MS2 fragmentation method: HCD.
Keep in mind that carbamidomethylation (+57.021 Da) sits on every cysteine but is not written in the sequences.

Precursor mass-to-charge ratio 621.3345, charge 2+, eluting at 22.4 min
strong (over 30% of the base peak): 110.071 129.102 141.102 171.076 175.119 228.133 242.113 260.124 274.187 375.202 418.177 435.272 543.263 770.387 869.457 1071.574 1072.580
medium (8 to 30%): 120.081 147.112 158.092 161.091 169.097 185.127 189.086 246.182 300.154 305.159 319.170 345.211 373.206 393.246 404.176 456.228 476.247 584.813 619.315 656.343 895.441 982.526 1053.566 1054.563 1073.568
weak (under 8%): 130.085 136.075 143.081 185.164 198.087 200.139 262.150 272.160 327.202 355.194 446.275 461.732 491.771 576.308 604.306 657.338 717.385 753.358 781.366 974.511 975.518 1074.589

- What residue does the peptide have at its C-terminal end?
  Residue: arginine (R).

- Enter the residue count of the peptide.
  Residue count: 12.

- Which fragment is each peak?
  110.07 is immonium H | 158.09 is y1-NH3 | 161.09 is a2 | 171.08 is b2-H2O | 175.12 is y1 | 185.13 is int(AL) | 189.09 is b2 | 200.14 is int(NL-CO) | 228.13 is int(NL) | 242.11 is b3-H2O | 260.12 is b3 | 262.15 is y2 | 272.16 is int(SAL) | 319.17 is y3 | 327.20 is int(LVN) | 345.21 is a4 | 355.19 is b4-H2O | 373.21 is b4 | 456.23 is y4 | 491.77 is y9 2+ | 543.26 is y5 | 656.34 is y6 | 753.36 is y7-NH3 | 770.39 is y7 | 869.46 is y8 | 982.53 is y9 | 1053.57 is y10

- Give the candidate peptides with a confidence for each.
  TSALVNLSHGSR (prob. 0.99)

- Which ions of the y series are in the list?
  y1, y2, y3, y4, y5, y6, y7, y8, y9 and y10.

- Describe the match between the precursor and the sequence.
  The m/z should be 621.3335 in theory, so the error is +1.6 ppm.